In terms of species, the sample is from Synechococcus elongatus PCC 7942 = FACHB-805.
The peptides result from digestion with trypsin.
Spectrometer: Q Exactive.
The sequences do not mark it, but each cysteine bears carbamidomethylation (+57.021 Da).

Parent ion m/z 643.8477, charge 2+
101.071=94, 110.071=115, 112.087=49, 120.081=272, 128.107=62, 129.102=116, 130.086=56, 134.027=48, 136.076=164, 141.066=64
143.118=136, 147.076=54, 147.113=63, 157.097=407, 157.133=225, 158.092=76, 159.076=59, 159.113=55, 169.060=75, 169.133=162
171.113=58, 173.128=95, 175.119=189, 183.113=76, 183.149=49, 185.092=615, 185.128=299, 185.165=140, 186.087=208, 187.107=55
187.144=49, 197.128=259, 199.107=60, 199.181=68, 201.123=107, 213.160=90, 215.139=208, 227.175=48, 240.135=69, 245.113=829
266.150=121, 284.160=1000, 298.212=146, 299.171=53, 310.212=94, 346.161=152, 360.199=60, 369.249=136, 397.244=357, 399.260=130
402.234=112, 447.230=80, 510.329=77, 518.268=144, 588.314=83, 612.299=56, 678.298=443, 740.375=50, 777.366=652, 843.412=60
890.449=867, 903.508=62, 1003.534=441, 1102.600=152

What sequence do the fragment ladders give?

The precursor, m/z 643.8477 with charge state 2+, has neutral mass 1285.681 Da.

Start at 19.018 (water plus a proton) and follow the y series from the C-terminus:
y1 175.119: +156.101 = R
y? 360.199: +185.080 = perhaps A + N, or G + Q (order unknown)
y? 447.230: +87.031 = S
y? 518.268: +71.038 = A
y? 678.298: +160.030 = C(+57.02)
y? 777.366: +99.068 = V
y? 890.449: +113.083 = L/I
y? 1003.534: +113.085 = L/I
y? 1102.600: +99.066 = V
From the final y ion to the whole peptide (MH+): 184.09 = perhaps P + S (order unknown)

b ions: N-terminus first, starting mass one proton (1.007):
b2 185.092: +184.085 = perhaps P + S (order unknown)
b3 284.160: +99.068 = V
b4 397.244: +113.084 = L/I
b5 510.329: +113.085 = L/I

The steps fix [184.085 Da]VLLVCAS[185.080 Da]R, where a mass stands for residues that they leave open. Leu and Ile weigh the same, so both are written L.

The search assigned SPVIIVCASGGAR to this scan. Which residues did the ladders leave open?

184.085 Da is SP, whose residues add up to 184.085.
185.080 Da is GGA, whose residues add up to 185.080.
The whole peptide comes to 1285.681 Da, against 1285.681 measured.

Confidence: confident, 99%
Matched peaks: 175.12 [y1], 360.20 [y4], 447.23 [y5], 518.27 [y6], 678.30 [y7], 777.37 [y8], 890.45 [y9], 1003.53 [y10], 1102.60 [y11], 185.09 [b2], 284.16 [b3], 397.24 [b4], 510.33 [b5], 158.09 [y1-NH3], 266.15 [b3-H2O], 157.10 [a2], 369.25 [a4], 141.07 [int AS-H2O], 159.08 [int AS], 169.13 [int PV-CO], 185.17 [int VI-CO], 186.09 [int GGA], 197.13 [int PV], 199.18 [int II-CO], 213.16 [int VI], 227.18 [int II], 310.21 [int PVI], 112.09 [imm(R-NH3)]